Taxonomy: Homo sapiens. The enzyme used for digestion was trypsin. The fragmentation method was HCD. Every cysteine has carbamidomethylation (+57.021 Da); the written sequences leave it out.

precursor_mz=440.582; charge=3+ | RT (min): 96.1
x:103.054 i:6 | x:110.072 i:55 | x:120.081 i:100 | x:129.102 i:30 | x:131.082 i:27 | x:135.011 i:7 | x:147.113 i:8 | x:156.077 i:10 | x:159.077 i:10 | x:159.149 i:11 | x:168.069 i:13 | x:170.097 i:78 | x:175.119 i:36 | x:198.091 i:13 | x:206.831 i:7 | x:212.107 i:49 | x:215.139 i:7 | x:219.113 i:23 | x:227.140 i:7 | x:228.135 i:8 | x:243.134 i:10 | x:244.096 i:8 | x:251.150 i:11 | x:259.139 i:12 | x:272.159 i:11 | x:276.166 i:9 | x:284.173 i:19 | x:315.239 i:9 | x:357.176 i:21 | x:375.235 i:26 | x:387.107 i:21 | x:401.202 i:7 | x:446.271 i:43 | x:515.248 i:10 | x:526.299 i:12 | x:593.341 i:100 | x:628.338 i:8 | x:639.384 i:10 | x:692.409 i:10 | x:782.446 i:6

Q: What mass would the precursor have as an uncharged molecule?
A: Taking the proton mass 1.00728 off the m/z and then multiplying by 3 gives 1318.724 Da.

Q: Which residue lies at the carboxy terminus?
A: Arginine [R].

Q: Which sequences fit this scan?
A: SALENIVFAVTR [near certain]

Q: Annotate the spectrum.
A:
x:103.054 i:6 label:unknown | x:110.072 i:55 label:unknown | x:120.081 i:100 label:imm. F | x:129.102 i:30 label:unknown | x:131.082 i:27 label:a2 | x:135.011 i:7 label:unknown | x:147.113 i:8 label:unknown | x:156.077 i:10 label:unknown | x:159.077 i:10 label:b2 | x:159.149 i:11 label:unknown | x:168.069 i:13 label:unknown | x:170.097 i:78 label:unknown | x:175.119 i:36 label:y1 | x:198.091 i:13 label:unknown | x:206.831 i:7 label:unknown | x:212.107 i:49 label:unknown | x:215.139 i:7 label:internal LE-CO | x:219.113 i:23 label:internal FA | x:227.140 i:7 label:unknown | x:228.135 i:8 label:internal NI | x:243.134 i:10 label:internal LE | x:244.096 i:8 label:unknown | x:251.150 i:11 label:unknown | x:259.139 i:12 label:y2-NH3 | x:272.159 i:11 label:b3 | x:276.166 i:9 label:y2 | x:284.173 i:19 label:unknown | x:315.239 i:9 label:unknown | x:357.176 i:21 label:internal LEN | x:375.235 i:26 label:y3 | x:387.107 i:21 label:unknown | x:401.202 i:7 label:b4 | x:446.271 i:43 label:y4 | x:515.248 i:10 label:b5 | x:526.299 i:12 label:unknown | x:593.341 i:100 label:y5 | x:628.338 i:8 label:b6 | x:639.384 i:10 label:unknown | x:692.409 i:10 label:y6 | x:782.446 i:6 label:unknown